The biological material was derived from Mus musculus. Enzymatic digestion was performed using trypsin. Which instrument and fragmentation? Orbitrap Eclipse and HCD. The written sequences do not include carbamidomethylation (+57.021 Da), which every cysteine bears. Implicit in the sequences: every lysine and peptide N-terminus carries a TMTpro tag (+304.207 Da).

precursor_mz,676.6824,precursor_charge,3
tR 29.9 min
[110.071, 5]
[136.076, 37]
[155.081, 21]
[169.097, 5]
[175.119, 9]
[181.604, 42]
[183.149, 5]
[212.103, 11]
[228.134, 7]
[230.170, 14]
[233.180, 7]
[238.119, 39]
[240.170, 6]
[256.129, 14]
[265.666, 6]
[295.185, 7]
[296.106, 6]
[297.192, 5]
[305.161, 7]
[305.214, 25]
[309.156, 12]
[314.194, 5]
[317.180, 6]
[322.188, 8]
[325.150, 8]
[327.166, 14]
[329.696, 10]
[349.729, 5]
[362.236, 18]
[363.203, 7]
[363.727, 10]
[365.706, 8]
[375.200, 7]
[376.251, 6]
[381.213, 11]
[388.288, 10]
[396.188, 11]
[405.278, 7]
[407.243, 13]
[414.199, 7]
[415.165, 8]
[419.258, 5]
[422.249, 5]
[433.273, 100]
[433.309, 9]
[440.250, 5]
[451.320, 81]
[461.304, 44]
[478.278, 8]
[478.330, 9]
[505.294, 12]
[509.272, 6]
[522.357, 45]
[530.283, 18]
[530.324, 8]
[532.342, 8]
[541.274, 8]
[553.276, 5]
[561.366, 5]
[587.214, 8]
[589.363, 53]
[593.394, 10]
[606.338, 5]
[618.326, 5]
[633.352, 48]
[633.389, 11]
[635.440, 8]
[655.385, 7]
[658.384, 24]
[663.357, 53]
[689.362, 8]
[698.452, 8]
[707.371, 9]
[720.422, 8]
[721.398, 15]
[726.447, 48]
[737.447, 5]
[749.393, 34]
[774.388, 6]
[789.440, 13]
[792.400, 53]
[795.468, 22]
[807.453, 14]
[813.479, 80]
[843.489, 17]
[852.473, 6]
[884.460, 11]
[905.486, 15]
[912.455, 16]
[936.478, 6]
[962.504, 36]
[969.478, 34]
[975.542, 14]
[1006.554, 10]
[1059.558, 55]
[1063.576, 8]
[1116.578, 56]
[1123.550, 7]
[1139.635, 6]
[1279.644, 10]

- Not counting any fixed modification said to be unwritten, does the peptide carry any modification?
  No, none.

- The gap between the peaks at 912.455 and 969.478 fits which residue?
  Observed difference: 57.023. Matching residue: glycine (G). Residue mass: 57.021.

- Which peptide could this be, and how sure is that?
  GVQCYGPGIEGQGVFR (prob. 0.99)

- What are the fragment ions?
  136.076 is immonium Y, 175.119 is y1, 212.103 is internal-GPG, 305.161 is y2-NH3, 305.214 is whole tag, 322.188 is y2, 362.236 is b1, 433.309 is a2, 461.304 is b2, 478.278 is y4, 530.283 is y10²⁺, 561.366 is a3, 589.363 is b3, 606.338 is y5, 663.357 is y6, 721.398 is a4, 749.393 is b4, 774.388 is y7-H2O, 792.400 is y7, 884.460 is a5, 905.486 is y8, 912.455 is b5, 962.504 is y9, 969.478 is b6, 1059.558 is y10, 1116.578 is y11, 1123.550 is b8, 1279.644 is y12

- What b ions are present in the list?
  b1, b2, b3, b4, b5, b6 and b8.